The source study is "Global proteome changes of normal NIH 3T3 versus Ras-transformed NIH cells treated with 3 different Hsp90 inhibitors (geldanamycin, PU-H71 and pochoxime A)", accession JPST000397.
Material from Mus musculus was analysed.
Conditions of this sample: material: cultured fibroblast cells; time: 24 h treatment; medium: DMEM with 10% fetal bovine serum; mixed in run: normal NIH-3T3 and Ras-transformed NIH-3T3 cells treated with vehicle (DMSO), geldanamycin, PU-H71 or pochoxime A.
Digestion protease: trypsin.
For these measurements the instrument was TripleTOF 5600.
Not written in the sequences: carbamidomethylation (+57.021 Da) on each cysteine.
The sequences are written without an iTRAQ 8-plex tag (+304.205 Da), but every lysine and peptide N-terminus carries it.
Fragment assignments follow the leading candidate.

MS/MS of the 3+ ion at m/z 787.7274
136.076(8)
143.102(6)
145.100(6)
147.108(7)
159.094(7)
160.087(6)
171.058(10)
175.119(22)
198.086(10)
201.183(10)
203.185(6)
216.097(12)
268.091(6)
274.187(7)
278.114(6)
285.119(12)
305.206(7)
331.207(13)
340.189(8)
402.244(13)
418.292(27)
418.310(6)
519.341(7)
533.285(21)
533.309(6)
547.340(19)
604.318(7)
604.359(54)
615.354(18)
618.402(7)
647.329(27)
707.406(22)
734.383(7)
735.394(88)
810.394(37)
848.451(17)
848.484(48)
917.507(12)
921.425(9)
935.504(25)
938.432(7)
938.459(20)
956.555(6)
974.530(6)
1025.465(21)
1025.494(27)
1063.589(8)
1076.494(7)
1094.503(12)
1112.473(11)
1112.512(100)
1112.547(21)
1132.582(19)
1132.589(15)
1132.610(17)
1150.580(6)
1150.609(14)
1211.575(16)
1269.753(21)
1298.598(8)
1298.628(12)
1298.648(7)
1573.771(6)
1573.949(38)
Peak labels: y1 +R = 175.119; y2 +V = 274.187; y3 +G = 331.207; y4 +A = 402.244; y5 +M = 533.285; y6 +N = 647.329; y7 +Y = 810.394; y8 +Q = 938.459; y9 +S = 1025.494; y10 +S = 1112.512; y11 +V = 1211.575; y12 +S = 1298.628; b1 +L = 418.292; b2 +E = 547.340; b3 +G = 604.359; b4 +M = 735.394; b5 +L = 848.484; b6 +S = 935.504; b7 +Q = 1063.589; b8 +S = 1150.609; y8-NH3 = 921.425; y10-H2O = 1094.503; b6-H2O = 917.507; b8-H2O = 1132.589; a2 = 519.341; a4 = 707.406; SQ-H2O internal = 198.086; SQ internal = 216.097; YN internal = 278.114; Y immonium = 136.076
Best match: LEGMLSQSVSSQYNMAGVR
Match probability: 0.99
Next best: none
PTMs: only the fixed ones; Formula: C92[13C]7H165N28[15N]O33S2; Calculated monoisotopic mass: 2360.1771 Da; Precursor mass error: -7.1 ppm; Intensity explained: 66%; Bonds covered: 18 of 18; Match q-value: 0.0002; Protein's organism: Mus musculus